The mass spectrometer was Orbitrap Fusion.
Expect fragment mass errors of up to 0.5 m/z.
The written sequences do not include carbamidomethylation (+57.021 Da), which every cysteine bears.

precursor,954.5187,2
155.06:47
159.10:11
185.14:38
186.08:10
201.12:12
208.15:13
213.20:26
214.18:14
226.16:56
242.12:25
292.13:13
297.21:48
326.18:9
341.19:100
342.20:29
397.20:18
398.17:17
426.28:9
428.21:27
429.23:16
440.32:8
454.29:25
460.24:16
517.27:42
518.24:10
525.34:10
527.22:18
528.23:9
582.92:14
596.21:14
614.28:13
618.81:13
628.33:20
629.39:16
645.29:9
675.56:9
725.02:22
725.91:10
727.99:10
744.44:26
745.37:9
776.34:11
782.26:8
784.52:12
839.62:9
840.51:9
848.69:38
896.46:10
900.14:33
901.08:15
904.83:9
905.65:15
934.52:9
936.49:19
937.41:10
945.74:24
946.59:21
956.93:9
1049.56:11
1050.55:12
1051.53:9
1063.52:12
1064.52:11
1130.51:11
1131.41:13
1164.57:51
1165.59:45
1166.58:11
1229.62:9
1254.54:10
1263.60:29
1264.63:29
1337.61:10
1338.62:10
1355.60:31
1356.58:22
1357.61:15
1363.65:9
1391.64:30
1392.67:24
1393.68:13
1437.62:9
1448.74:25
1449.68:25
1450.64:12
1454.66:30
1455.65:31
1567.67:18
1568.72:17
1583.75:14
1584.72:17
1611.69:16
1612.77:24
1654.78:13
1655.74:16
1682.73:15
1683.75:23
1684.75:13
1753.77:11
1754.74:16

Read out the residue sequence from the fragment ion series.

Charge 2+ and m/z 954.5187 put the neutral mass of the precursor at 1907.023 Da.

y ladder from the C-terminus, baseline water + proton = 19.018:
y? 155.06: +136.04 = a gap, not read here
y? 226.16: +71.10 = A
y? 297.21: +71.05 = A
y? 460.24: +163.03 = Y
y? 517.27: +57.03 = G
y? 645.29: +128.02 = K/Q
y? 744.44: +99.15 = V
y? 1254.54: +510.10 = a gap, not read here
y? 1355.60: +101.06 = T
y? 1454.66: +99.06 = V
y? 1567.67: +113.01 = L/I
What is left from the last y ion to MH+: 340.36 = a gap, not read here

Stepping through the b ions from the N-terminus, beginning from a proton (1.007):
b2 213.20: +212.19 = a gap, perhaps D + P, or L/I + V
b3 341.19: +127.99 = K/Q
b4 454.29: +113.10 = L/I
b? 934.52: +480.23 = a gap, not read here
b? 1049.56: +115.04 = D
b? 1164.57: +115.01 = D
b? 1263.60: +99.03 = V
b? 1391.64: +128.04 = K/Q
b? 1448.74: +57.10 = G
b? 1611.69: +162.95 = Y
b? 1682.73: +71.04 = A
b? 1753.77: +71.04 = A
Remaining mass between the last b ion and MH+ - H2O: 136.25 = a gap, not read here

Joining the ladders at b 934.52 and y 1254.54: 280.02 = a gap, not read here

That gives <212.19>(K/Q)LVT<280.02>DDV(K/Q)GYAA<136.04>; these steps do not settle the rest. Mass does not tell L from I, so L stands for either.

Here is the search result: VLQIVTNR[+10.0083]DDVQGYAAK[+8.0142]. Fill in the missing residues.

The gap of 212.19 is VL, calculated 212.152.
The gap of 280.02 is NR[+10.0083], calculated 280.152.
The gap of 136.04 is K[+8.0142], calculated 136.109.
Peptide mass: 1907.023 Da (calculated).

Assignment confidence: 99%
Fragment annotation: y1 155.06, y2 226.16, y3 297.21, y4 460.24, y5 517.27, y6 645.29, y7 744.44, y11 1254.54, y12 1355.60, y13 1454.66, y13++ 727.99, y14 1567.67, y14++ 784.52, y15++ 848.69, b2 213.20, b3 341.19, b4 454.29, b8 934.52, b9 1049.56, b10 1164.57, b11 1263.60, b12 1391.64, b13 1448.74, b13++ 725.02, b14 1611.69, b15 1682.73, b16 1753.77, y2-H2O 208.15, y12-H2O 1337.61, a2 185.14, a4 426.28, a5 525.34, prec-H2O++ 945.74, y5 isotope 518.24, y7 isotope 745.37, b10 isotope 1165.59, b11 isotope 1264.63, y12 isotope 1356.58, b12 isotope 1392.67, b13 isotope 1449.68, y13 isotope 1455.65, y14 isotope 1568.72